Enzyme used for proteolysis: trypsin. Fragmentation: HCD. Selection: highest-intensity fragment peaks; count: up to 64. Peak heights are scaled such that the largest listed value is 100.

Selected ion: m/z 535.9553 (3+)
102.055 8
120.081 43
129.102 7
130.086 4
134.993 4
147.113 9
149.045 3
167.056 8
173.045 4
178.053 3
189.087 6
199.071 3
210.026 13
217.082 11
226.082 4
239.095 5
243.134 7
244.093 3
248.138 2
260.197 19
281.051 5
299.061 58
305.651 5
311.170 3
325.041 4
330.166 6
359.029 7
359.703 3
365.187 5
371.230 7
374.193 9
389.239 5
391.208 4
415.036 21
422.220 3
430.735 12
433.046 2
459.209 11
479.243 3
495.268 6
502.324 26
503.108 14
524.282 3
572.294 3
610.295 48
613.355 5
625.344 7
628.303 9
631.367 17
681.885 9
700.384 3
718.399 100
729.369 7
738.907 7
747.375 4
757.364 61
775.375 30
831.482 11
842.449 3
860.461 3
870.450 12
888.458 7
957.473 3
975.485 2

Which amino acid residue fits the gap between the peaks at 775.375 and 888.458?
Observed difference: 113.083. Matching residue: leucine or isoleucine (L/I). Residue mass: 113.084.

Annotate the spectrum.
147.113 is y(1) +K, 260.197 is y(2) +L, 389.239 is y(3) +E, 502.324 is y(4) +L, 631.367 is y(5) +E, 718.399 is y(6) +S, 359.703 is y(6)++, 831.482 is y(7) +L, 625.344 is y(10)++ +RDF, 681.885 is y(11)++ +I, 738.907 is y(12)++ +N, 244.093 is b(2) +EN, 628.303 is b(5) +IRD, 775.375 is b(6) +F, 888.458 is b(7) +L, 975.485 is b(8) +S, 129.102 is y(1)-H2O, 130.086 is y(1)-NH3, 371.230 is y(3)-H2O, 613.355 is y(5)-H2O, 700.384 is y(6)-H2O, 226.082 is b(2)-H2O, 495.268 is b(4)-H2O, 248.138 is b(4)-H2O++, 610.295 is b(5)-H2O, 305.651 is b(5)-H2O++, 757.364 is b(6)-H2O, 870.450 is b(7)-H2O, 957.473 is b(8)-H2O, 479.243 is b(8)-H2O++, 102.055 is a(1), 747.375 is a(6), 860.461 is a(7), 189.087 is SE-CO internal, 199.071 is SE-H2O internal, 217.082 is SE internal, 243.134 is EL internal, 330.166 is LSE internal, 459.209 is SELE internal, 120.081 is imm(F)

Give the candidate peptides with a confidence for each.
ENIRDFLSELELK (prob. 99%)